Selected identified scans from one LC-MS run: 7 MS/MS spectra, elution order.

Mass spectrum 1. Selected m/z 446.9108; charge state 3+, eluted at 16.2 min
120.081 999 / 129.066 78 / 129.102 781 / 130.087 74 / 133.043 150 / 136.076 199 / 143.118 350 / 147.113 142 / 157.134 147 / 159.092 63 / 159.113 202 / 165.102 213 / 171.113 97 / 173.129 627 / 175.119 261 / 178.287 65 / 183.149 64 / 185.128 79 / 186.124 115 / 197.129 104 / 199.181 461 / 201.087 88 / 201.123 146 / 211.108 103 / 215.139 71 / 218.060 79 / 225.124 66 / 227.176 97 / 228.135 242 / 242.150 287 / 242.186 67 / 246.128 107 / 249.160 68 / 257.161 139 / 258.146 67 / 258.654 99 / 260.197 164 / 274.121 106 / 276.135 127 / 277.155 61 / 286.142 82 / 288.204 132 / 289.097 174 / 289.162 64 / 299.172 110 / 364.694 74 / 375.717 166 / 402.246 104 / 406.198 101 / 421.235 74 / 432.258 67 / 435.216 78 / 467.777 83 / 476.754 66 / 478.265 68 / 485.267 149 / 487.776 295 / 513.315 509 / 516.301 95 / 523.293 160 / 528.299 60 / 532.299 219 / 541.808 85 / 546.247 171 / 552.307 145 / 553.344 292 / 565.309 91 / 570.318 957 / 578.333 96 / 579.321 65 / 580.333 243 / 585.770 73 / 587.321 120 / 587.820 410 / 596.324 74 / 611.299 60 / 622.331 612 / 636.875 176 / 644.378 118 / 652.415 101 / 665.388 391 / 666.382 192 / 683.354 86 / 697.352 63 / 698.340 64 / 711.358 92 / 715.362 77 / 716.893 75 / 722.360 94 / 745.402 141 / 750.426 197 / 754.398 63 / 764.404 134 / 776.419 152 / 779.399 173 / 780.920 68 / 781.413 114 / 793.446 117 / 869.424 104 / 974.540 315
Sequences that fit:
* FQEALKGYLNR	high, 99%
Cleavages seen: 10 of 10; Source protein: Coiled-coil domain-containing protein 40 (Ccdc40, Q8BI79); Taxon: Mus musculus
Fragment annotation:
120.08	imm. F
136.08	imm. Y
175.12	y1
276.14	b2
289.16	y2
375.72	y6²⁺
402.25	y3
432.26	y7²⁺
467.78	y8²⁺
523.29	y9-H2O²⁺
532.30	y9²⁺
565.31	y4
587.32	y10-H2O²⁺
587.82	y10-NH3²⁺
596.32	y10²⁺
622.33	y5
750.43	y6

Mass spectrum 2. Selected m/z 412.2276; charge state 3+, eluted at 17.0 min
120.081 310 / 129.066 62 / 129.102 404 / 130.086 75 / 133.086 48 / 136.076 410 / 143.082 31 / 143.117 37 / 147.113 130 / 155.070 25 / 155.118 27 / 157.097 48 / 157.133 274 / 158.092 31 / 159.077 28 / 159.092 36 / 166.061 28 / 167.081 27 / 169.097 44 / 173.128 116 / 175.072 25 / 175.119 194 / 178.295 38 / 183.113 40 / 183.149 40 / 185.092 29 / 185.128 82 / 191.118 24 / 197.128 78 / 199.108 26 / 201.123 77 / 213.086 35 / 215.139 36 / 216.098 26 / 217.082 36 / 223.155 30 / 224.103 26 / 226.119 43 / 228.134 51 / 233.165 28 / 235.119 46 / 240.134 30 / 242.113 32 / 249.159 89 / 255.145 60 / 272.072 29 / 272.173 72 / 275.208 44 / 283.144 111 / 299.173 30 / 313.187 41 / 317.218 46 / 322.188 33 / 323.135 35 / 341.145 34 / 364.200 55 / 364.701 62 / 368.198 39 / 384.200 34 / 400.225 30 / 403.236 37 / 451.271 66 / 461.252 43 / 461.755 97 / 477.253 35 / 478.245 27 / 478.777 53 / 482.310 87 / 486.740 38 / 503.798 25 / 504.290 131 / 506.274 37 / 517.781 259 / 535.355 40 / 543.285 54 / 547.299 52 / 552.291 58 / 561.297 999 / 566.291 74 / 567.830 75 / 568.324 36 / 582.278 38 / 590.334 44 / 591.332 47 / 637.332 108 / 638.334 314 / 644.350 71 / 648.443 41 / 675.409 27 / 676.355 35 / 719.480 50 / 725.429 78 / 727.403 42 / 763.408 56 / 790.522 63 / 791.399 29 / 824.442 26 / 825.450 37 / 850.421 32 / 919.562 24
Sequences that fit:
* LSSRFPFQPR	high, 99%
Cleavages seen: 7 of 9; Source protein: Acrosomal protein KIAA1210 (Kiaa1210, E9Q0C6); Taxon: Mus musculus
Fragment annotation:
120.08	imm. F
158.09	y1-NH3
173.13	a2
175.12	y1
183.11	b2-H2O
201.12	b2
255.15	y2-NH3
272.17	y2
400.23	y3
478.25	int(SSRF)
517.78	y8²⁺
547.30	y4
552.29	y9-H2O²⁺
561.30	y9²⁺
591.33	b5
644.35	y5

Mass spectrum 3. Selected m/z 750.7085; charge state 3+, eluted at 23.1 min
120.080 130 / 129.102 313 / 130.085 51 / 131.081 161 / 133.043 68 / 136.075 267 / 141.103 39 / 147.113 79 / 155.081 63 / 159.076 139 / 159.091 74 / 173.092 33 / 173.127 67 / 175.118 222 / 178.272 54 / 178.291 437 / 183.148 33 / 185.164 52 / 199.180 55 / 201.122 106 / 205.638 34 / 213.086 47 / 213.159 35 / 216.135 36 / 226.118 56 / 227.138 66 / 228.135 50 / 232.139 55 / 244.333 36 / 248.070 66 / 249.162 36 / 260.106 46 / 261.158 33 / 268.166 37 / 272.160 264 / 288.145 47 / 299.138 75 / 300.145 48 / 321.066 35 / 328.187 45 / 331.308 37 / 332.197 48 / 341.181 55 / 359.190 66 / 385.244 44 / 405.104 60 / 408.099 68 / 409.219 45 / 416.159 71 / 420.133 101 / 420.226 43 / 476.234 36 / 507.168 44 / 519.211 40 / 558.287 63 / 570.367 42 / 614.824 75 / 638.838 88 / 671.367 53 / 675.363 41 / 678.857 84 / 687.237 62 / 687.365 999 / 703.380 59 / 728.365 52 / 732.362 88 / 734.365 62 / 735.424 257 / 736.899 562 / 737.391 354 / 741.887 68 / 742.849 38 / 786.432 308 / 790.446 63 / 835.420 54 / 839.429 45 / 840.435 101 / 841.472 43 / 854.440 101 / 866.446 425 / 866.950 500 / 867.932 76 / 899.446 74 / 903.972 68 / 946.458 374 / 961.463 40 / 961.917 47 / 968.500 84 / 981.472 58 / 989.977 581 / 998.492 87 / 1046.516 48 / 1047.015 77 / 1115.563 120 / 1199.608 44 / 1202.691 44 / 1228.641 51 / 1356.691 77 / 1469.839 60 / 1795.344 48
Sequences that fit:
* SALSC(cam)C(cam)VVPGLANVGEYAARR	fairly high, 90%
Cleavages seen: 9 of 20; Source protein: Kelch-like protein 10 (Klhl10, Q9D5V2); Taxon: Mus musculus
Fragment annotation:
131.08	a2
133.04	imm. C(cam)
136.08	imm. Y
155.08	int(PG)
159.08	b2
173.13	int(LS-CO)
175.12	y1
201.12	int(LS)
248.07	int(SC(cam))
260.11	int(C(cam)V)
268.17	int(PGL)
272.16	b3
321.07	int(C(cam)C(cam))
341.18	b4-H2O
359.19	b4
408.10	int(SC(cam)C(cam))
420.13	int(C(cam)C(cam)V)
507.17	int(SC(cam)C(cam)V)
638.84	y12²⁺
678.86	y13-NH3²⁺
687.37	y13²⁺
736.90	y14²⁺
786.43	y15²⁺
866.45	y16²⁺
866.95	y16²⁺ 13C
946.46	y17²⁺
981.47	y18-NH3²⁺
989.98	y18²⁺
1046.52	y19²⁺
1047.02	y19²⁺ 13C
1356.69	y13-NH3

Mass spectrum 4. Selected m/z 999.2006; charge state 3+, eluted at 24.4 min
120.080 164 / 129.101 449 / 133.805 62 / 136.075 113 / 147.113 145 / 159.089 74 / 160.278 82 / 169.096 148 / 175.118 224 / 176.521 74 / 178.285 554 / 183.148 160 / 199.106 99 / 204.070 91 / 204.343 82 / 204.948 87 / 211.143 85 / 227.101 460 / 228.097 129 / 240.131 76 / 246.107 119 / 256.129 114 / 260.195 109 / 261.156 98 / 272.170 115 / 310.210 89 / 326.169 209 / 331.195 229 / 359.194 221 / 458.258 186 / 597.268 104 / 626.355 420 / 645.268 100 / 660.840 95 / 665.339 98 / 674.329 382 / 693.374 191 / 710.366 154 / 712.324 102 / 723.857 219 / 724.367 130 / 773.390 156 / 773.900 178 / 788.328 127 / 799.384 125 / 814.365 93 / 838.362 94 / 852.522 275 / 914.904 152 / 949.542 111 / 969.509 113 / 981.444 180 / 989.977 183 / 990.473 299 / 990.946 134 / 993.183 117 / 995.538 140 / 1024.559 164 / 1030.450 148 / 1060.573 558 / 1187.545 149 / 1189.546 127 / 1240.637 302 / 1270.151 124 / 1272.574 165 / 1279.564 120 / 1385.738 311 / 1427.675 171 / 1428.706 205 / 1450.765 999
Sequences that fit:
* TSGLVVESGHGVSHVVPISEGDLLPGLPSR	fairly high, 90%
Cleavages seen: 12 of 29; Source protein: Actin-like protein 7B (Actl7b, Q9QY83); Taxon: Mus musculus
Fragment annotation:
175.12	y1
228.10	b3-H2O
246.11	b3
310.21	int(VPI)
331.20	a4
359.19	b4
458.26	b5
626.36	y6
665.34	b14-H2O²⁺
674.33	b14²⁺
723.86	b15²⁺
773.39	b8
852.52	y8
949.54	y9-H2O
993.18	prec-H2O³⁺
1024.56	y10
1240.64	y12
1428.71	b15-H2O
1450.77	y14

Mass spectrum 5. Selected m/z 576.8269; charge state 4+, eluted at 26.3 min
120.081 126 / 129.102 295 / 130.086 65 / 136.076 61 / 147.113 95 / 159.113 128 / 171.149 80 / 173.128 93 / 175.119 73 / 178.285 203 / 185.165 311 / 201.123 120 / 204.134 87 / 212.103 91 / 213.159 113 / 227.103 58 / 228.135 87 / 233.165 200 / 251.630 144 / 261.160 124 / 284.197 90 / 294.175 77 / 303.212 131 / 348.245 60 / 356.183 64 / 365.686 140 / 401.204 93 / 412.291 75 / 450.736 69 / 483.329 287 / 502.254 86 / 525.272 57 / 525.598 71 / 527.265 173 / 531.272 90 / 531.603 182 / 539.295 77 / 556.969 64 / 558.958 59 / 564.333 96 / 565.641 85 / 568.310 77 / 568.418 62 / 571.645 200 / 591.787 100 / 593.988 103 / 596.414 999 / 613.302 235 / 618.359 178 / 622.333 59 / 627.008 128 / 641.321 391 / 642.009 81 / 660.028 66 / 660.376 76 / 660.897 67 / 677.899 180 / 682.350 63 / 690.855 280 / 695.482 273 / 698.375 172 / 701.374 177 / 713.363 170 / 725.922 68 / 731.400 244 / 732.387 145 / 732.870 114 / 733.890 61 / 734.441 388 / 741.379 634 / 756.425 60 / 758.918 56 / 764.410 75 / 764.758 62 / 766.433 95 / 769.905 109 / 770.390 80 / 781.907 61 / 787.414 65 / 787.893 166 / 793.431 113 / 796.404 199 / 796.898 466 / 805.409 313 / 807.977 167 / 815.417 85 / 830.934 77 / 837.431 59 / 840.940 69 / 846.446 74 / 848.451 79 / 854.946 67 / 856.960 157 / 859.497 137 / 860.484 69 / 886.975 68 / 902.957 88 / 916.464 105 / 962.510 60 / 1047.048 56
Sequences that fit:
* KALVALVQTVVEHTNPWDRK	high, 99%
Cleavages seen: 14 of 19; Source protein: Tudor domain-containing protein 7 (Tdrd7, Q8K1H1); Taxon: Mus musculus
Fragment annotation:
129.10	y1-H2O
130.09	y1-NH3
147.11	y1
173.13	int(TV-CO)
185.17	int(LV-CO)
201.12	int(TV)
212.10	int(NP)
213.16	int(LV)
228.14	int(VQ)
233.17	b5-H2O²⁺
284.20	int(ALV)
303.21	y2
348.25	b7²⁺
412.29	b4
483.33	b5
527.27	y8²⁺
568.42	a6
591.79	y9²⁺
596.41	b6
641.32	y10²⁺
690.86	y11²⁺
695.48	b7
701.37	y5
732.87	y12-NH3²⁺
741.38	y12²⁺
796.40	y13-H2O²⁺
796.90	y13-NH3²⁺
805.41	y13²⁺
815.42	y6
854.95	y14²⁺
916.46	y7

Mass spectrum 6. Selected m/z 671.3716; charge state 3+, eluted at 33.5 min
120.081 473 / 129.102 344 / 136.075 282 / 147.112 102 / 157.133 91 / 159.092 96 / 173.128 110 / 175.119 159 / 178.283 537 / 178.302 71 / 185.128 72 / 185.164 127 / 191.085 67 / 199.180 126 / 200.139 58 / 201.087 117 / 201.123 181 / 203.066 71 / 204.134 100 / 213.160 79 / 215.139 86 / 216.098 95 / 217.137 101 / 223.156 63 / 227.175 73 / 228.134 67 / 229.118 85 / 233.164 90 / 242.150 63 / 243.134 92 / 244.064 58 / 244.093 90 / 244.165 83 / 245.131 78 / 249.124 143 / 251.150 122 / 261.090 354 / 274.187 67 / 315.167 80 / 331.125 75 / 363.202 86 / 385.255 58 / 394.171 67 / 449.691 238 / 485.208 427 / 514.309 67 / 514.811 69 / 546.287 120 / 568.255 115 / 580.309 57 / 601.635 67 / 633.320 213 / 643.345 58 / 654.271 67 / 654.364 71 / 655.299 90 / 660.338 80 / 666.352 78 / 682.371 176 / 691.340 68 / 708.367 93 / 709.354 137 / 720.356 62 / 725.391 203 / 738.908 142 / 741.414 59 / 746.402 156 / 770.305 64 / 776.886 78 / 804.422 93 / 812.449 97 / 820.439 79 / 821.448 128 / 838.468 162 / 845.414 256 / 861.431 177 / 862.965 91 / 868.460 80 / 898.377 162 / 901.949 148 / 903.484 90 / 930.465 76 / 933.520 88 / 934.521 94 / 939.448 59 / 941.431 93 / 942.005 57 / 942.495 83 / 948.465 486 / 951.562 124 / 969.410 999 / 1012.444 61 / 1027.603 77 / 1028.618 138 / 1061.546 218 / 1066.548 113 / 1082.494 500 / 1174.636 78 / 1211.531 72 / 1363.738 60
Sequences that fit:
* LQNGLQALLISDLSNVEGK	high, 99%
Cleavages seen: 12 of 18; Source protein: Nardilysin (Nrdc, Q8BHG1); Taxon: Mus musculus
Fragment annotation:
129.10	y1-H2O
147.11	y1
204.13	y2
242.15	b2
315.17	y3-H2O
546.29	y5
633.32	y6
654.36	b6
708.37	b7-NH3
725.39	b7
746.40	y7
820.44	y16-NH3²⁺
821.45	b8-NH3
838.47	b8
861.43	y8
948.47	y9
951.56	b9
1061.55	y10
1174.64	y11

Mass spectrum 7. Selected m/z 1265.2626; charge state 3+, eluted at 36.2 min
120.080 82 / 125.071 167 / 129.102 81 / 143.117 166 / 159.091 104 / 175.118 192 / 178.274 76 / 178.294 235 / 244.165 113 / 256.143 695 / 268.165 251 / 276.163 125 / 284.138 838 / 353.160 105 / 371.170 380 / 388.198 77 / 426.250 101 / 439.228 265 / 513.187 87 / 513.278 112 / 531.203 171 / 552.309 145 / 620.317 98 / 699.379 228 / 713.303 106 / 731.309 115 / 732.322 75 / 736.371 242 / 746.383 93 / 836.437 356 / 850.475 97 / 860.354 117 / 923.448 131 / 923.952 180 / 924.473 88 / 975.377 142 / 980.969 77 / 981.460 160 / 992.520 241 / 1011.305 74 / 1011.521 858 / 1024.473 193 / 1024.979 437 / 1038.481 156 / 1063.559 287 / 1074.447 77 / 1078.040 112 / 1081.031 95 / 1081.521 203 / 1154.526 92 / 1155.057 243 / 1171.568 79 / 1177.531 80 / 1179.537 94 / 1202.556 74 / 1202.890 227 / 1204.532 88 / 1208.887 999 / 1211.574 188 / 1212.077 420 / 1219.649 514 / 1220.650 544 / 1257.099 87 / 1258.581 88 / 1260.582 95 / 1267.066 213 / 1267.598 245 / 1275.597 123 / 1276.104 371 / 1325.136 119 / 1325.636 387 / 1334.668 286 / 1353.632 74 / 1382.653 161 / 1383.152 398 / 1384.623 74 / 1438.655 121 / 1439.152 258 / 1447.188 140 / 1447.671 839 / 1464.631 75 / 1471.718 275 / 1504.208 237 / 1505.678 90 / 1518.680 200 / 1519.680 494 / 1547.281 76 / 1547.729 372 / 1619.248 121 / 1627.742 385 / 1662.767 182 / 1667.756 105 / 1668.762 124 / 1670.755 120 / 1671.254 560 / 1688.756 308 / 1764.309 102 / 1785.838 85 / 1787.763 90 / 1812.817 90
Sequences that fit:
* GLPWSC(cam)SIEDVQNFLSDC(cam)TIHDGVAGVHFIYTR	high, 99%
Cleavages seen: 22 of 32; Source protein: Heterogeneous nuclear ribonucleoprotein F (Hnrnpf, Q9Z2X1); Taxon: Mus musculus
Fragment annotation:
120.08	imm. F
143.12	a2
159.09	imm. W
175.12	y1
268.17	b3
276.16	y2
353.16	int(PWS-H2O)
371.17	int(PWS)
439.23	y3
552.31	y4
699.38	y5
731.31	int(PWSC(cam)SI)
736.37	y13²⁺
836.44	y6
923.45	y16²⁺
923.95	y16²⁺ 13C
980.97	y17²⁺
992.52	y8
1024.47	y18²⁺
1024.98	y18²⁺ 13C
1063.56	y9
1081.03	y19²⁺
1202.56	y21-H2O²⁺
1211.57	y21²⁺
1212.08	y21²⁺ 13C
1219.65	y11
1220.65	y11 13C
1267.07	y22-NH3²⁺
1275.60	y22²⁺
1325.14	y23²⁺
1334.67	y12
1382.65	y24²⁺
1383.15	y24²⁺ 13C
1438.66	y25-NH3²⁺
1439.15	y25-NH3²⁺ 13C
1447.19	y25²⁺
1471.72	y13
1670.76	y29²⁺

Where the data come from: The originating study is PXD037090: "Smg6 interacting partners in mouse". The sample analysed here came from Mus musculus. Experimental condition: material: chromatoid body from testis; genotype: control (Smg6 floxed, Ngn3-Cre negative); extract: DDX4 immunoprecipitation (chromatoid body isolation). The protein sample was treated with trypsin for digestion. Instrument = LTQ Orbitrap Elite; fragmentation = HCD.